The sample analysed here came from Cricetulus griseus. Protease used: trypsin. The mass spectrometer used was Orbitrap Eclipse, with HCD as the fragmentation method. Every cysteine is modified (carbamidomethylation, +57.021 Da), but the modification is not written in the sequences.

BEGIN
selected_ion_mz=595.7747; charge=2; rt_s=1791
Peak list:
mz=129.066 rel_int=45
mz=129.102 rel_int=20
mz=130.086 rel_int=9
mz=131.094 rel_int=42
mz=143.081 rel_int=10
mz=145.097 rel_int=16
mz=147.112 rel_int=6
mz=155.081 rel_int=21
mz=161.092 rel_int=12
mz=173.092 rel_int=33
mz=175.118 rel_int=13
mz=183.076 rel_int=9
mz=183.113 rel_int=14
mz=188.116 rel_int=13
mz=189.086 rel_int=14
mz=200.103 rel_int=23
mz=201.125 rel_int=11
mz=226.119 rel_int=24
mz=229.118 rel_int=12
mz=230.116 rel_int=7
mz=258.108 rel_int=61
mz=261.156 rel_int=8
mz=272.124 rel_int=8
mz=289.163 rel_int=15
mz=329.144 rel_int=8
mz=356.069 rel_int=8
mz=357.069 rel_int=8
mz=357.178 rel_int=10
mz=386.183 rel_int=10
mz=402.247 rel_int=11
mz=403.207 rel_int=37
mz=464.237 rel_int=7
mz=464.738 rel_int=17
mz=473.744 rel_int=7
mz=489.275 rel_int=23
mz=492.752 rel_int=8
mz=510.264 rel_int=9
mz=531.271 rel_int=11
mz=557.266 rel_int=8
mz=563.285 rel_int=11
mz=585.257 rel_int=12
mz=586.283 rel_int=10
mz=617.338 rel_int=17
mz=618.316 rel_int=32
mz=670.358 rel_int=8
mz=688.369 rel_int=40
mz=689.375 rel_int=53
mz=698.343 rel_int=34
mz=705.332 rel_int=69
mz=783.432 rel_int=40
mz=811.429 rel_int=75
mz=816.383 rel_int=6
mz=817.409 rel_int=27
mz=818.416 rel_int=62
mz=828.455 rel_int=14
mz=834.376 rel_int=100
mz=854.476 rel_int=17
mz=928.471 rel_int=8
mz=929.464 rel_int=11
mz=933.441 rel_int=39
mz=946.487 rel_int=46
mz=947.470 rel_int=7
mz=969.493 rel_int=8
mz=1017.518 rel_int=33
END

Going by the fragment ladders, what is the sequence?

Given a precursor m/z of 595.7747 and a charge of 2+, the neutral mass equals 1189.535 Da.

With water plus a proton (19.018) as the starting point, the y ladder from the C-terminus reads:
y1 175.118: +156.100 = R
y3 403.207: +228.089 = tentatively M + P, or N + N, order unknown
y4 531.271: +128.064 = Q
y6 705.332: +174.061 = possibly S + S
y7 834.376: +129.044 = E
y8 933.441: +99.065 = V
Whole peptide (MH+) minus the last y ion: 257.10 = tentatively A + W, or C(+57.02) + P, or E + Q, order unknown

The b series is read from the N-terminus and starts from a proton (1.007):
b? 129.066: +128.059 = tentatively Q, or A + G, order unknown
b? 258.108: +129.042 = E
b? 357.178: +99.070 = V

Sequence with mass gaps: {128.059}EVE{174.061}Q{228.089}R.

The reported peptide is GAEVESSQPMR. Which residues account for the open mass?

128.059 = GA (calculated 128.059)
174.061 = SS (calculated 174.064)
228.089 = PM (calculated 228.093)
The whole peptide comes to 1189.540 Da, against 1189.535 measured.

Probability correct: 0.99
Identified fragments:
834.376  y7
705.332  y6
258.108  b3
129.066  b2
933.441  y8
403.207  y3
175.118  y1
531.271  y4
386.183  y3-NH3
357.178  b4
230.116  a3
Another precursor seems to contribute: ATAQEAQSLGGR (2+, m/z 594.80): b2 173.092, y3 289.163, y4 402.247, y5 489.275, y6 617.338, y7 688.369, y8 817.409